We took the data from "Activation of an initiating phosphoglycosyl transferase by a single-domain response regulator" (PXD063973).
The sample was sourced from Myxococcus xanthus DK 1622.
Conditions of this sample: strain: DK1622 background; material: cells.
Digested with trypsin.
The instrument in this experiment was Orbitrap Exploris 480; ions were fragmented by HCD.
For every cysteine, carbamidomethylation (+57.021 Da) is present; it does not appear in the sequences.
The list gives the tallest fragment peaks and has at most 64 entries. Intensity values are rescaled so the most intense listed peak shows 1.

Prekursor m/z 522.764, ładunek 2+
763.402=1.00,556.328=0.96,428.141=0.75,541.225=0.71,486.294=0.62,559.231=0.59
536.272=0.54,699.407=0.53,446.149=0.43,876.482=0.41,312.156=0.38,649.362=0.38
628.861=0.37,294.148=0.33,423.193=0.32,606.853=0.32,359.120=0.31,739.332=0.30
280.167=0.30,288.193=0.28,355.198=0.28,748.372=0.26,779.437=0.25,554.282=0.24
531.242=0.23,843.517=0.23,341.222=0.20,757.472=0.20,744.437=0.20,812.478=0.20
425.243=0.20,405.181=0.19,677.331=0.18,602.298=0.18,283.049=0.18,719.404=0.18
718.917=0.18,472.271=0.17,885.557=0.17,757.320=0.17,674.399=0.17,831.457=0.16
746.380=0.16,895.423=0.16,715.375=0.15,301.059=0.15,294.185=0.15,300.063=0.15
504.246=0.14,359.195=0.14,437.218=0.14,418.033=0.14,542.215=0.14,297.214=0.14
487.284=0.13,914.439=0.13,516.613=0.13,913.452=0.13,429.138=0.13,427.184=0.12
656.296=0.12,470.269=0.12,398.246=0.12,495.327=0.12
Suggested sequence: NEDSLPTVGL
Assignment confidence: confident, 98%
PTMs: none | Elemental formula: C44H73N11O18 | Calculated mass: 1043.5135 Da | Intensity explained: 29% | Cleavages seen: 5 of 9 | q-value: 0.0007 | Protein match: Large ribosomal subunit protein uL6 (rplF, Q1D760) | Taxon: Myxococcus xanthus | Precursor neutral mass: 1043.513 Da | Order taken from the database: N1-D3, V8-L10
Explained peaks:
763.402=1.00 = unassigned,556.328=0.96 = unassigned,428.141=0.75 = b4-H2O,541.225=0.71 = b5-H2O,486.294=0.62 = y5,559.231=0.59 = b5
536.272=0.54 = unassigned,699.407=0.53 = unassigned,446.149=0.43 = b4,876.482=0.41 = unassigned,312.156=0.38 = unassigned,649.362=0.38 = unassigned
628.861=0.37 = unassigned,294.148=0.33 = unassigned,423.193=0.32 = unassigned,606.853=0.32 = unassigned,359.120=0.31 = b3,739.332=0.30 = b7-H2O
280.167=0.30 = unassigned,288.193=0.28 = y3,355.198=0.28 = internal PTVG,748.372=0.26 = unassigned,779.437=0.25 = unassigned,554.282=0.24 = unassigned
531.242=0.23 = a5,843.517=0.23 = unassigned,341.222=0.20 = unassigned,757.472=0.20 = unassigned,744.437=0.20 = unassigned,812.478=0.20 = unassigned
425.243=0.20 = unassigned,405.181=0.19 = unassigned,677.331=0.18 = unassigned,602.298=0.18 = unassigned,283.049=0.18 = unassigned,719.404=0.18 = unassigned
718.917=0.18 = unassigned,472.271=0.17 = unassigned,885.557=0.17 = unassigned,757.320=0.17 = unassigned,674.399=0.17 = unassigned,831.457=0.16 = unassigned
746.380=0.16 = unassigned,895.423=0.16 = b9-H2O,715.375=0.15 = unassigned,301.059=0.15 = unassigned,294.185=0.15 = unassigned,300.063=0.15 = unassigned
504.246=0.14 = unassigned,359.195=0.14 = unassigned,437.218=0.14 = unassigned,418.033=0.14 = unassigned,542.215=0.14 = b5-NH3,297.214=0.14 = unassigned
487.284=0.13 = unassigned,914.439=0.13 = unassigned,516.613=0.13 = unassigned,913.452=0.13 = unassigned,429.138=0.13 = unassigned,427.184=0.12 = unassigned
656.296=0.12 = b6,470.269=0.12 = unassigned,398.246=0.12 = unassigned,495.327=0.12 = unassigned